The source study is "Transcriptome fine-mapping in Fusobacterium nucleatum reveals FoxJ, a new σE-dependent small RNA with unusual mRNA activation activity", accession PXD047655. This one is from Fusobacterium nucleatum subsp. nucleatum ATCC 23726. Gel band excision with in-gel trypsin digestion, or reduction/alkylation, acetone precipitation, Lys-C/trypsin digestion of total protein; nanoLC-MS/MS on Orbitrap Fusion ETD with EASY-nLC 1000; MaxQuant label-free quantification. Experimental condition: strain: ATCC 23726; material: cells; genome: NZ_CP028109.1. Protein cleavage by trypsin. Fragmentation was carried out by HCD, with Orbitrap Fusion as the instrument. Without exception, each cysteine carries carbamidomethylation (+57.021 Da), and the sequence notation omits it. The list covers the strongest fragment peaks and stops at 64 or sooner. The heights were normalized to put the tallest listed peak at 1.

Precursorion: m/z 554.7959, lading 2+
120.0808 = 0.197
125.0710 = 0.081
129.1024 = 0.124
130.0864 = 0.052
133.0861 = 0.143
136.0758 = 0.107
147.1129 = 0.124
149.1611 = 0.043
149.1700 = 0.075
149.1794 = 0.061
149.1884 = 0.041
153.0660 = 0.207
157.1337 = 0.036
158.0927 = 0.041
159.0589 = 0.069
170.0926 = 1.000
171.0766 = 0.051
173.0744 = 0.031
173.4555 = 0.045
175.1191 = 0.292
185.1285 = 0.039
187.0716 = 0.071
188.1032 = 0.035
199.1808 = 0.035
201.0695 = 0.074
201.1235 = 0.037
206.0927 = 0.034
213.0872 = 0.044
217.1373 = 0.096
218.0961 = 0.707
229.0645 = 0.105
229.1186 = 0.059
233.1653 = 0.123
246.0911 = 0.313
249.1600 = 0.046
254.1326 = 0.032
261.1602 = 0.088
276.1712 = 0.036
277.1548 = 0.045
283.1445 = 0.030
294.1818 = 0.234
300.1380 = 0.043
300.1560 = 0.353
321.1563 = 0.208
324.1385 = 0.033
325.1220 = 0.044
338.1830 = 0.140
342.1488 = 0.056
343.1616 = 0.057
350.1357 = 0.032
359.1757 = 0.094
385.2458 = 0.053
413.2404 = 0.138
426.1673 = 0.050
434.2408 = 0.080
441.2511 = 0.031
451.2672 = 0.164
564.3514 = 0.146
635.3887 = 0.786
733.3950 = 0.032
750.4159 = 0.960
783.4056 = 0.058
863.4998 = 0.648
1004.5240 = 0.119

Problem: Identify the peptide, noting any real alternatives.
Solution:
- NMIDALIYR	99%

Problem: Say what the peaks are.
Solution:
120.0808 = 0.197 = n/a
125.0710 = 0.081 = n/a
129.1024 = 0.124 = n/a
130.0864 = 0.052 = n/a
133.0861 = 0.143 = n/a
136.0758 = 0.107 = immonium Y
147.1129 = 0.124 = n/a
149.1611 = 0.043 = n/a
149.1700 = 0.075 = n/a
149.1794 = 0.061 = n/a
149.1884 = 0.041 = n/a
153.0660 = 0.207 = n/a
157.1337 = 0.036 = AL-CO internal
158.0927 = 0.041 = y1-NH3
159.0589 = 0.069 = n/a
170.0926 = 1.000 = n/a
171.0766 = 0.051 = n/a
173.0744 = 0.031 = n/a
173.4555 = 0.045 = n/a
175.1191 = 0.292 = y1
185.1285 = 0.039 = AL internal
187.0716 = 0.071 = DA internal
188.1032 = 0.035 = n/a
199.1808 = 0.035 = n/a
201.0695 = 0.074 = n/a
201.1235 = 0.037 = ID-CO internal
206.0927 = 0.034 = n/a
213.0872 = 0.044 = n/a
217.1373 = 0.096 = n/a
218.0961 = 0.707 = a2
229.0645 = 0.105 = b2-NH3
229.1186 = 0.059 = ID internal
233.1653 = 0.123 = n/a
246.0911 = 0.313 = b2
249.1600 = 0.046 = IY-CO internal
254.1326 = 0.032 = n/a
261.1602 = 0.088 = n/a
276.1712 = 0.036 = n/a
277.1548 = 0.045 = IY internal
283.1445 = 0.030 = n/a
294.1818 = 0.234 = n/a
300.1380 = 0.043 = n/a
300.1560 = 0.353 = IDA internal
321.1563 = 0.208 = y2-NH3
324.1385 = 0.033 = n/a
325.1220 = 0.044 = n/a
338.1830 = 0.140 = y2
342.1488 = 0.056 = b3-NH3
343.1616 = 0.057 = n/a
350.1357 = 0.032 = n/a
359.1757 = 0.094 = b3
385.2458 = 0.053 = n/a
413.2404 = 0.138 = IDAL internal
426.1673 = 0.050 = n/a
434.2408 = 0.080 = y3-NH3
441.2511 = 0.031 = n/a
451.2672 = 0.164 = y3
564.3514 = 0.146 = y4
635.3887 = 0.786 = y5
733.3950 = 0.032 = y6-NH3
750.4159 = 0.960 = y6
783.4056 = 0.058 = n/a
863.4998 = 0.648 = y7
1004.5240 = 0.119 = n/a

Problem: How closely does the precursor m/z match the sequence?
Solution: The expected m/z is 554.7946, making the error +2.3 ppm.

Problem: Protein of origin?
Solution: Ribonuclease R (rnr, D5RAL6), residues 208 to 216.